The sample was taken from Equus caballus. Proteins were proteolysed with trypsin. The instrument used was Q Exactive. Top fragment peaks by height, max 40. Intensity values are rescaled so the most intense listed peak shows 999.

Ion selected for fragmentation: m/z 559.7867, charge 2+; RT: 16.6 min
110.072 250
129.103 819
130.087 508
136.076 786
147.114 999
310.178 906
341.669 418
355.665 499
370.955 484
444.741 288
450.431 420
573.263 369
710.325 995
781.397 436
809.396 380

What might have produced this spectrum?
TEARDHVYK (0.98)

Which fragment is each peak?
mz,ion
110.072,immonium H
129.103,y1-H2O
130.087,y1-NH3
136.076,immonium Y
147.114,y1
310.178,y2
355.665,b6++
444.741,y7++
573.263,b5
710.325,b6
781.397,a7
809.396,b7

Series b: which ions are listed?
b5, b6 and b7.